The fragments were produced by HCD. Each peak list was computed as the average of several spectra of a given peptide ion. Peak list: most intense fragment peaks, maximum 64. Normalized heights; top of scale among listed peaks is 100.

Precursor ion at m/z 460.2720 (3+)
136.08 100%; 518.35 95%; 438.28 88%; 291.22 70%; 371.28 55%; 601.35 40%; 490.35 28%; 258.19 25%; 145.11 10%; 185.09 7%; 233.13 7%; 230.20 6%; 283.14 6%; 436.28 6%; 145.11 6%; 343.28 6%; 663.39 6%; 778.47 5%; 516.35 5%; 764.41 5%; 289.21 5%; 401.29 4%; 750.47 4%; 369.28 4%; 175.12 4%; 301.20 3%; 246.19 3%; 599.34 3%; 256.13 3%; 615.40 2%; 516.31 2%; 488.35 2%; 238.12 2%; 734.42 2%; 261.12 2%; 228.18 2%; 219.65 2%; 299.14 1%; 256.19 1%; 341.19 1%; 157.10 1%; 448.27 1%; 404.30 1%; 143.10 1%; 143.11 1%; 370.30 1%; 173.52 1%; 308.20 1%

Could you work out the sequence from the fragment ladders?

From precursor m/z 460.2720 and charge 3+, the neutral mass comes to 1377.794 Da.

y ladder, starting at 19.018 for water plus a proton, read from the C-terminus:
y1 291.22: +272.20 = K(+144.10)
y2 438.28: +147.06 = F
y3 601.35: +163.07 = Y
y4 764.41: +163.06 = Y
Interval from the last y ion to the full peptide (MH+): 614.39 = an open gap

From the N-terminus, the b series, with one proton (1.007) as its origin:
b1 258.19: +257.18 = L/I with the terminal +144.10
b2 371.28: +113.09 = L/I
b3 518.35: +147.07 = F
b4 615.40: +97.05 = P
b5 778.47: +163.07 = Y
Mass difference, last b ion to MH+ minus H2O: 582.32 = an open gap

We match the spectrum to (itraq4)-LIFPYYFK(itraq4), calculated mass 1377.794 Da. The mass differences alone cannot distinguish L from I.

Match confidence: almost certain, 99%
Annotated peaks: 291.22 = y1 +K(itraq4); 438.28 = y2 +F; 219.65 = y2^2; 601.35 = y3 +Y; 764.41 = y4 +Y; 258.19 = b1 +(itraq4)-L; 371.28 = b2 +I; 518.35 = b3 +F; 615.40 = b4 +P; 778.47 = b5 +Y; 230.20 = a1; 343.28 = a2; 490.35 = a3; 750.47 = a5; 233.13 = internal-PY-CO; 261.12 = internal-PY; 136.08 = Imm-Y; 145.11 = intact tag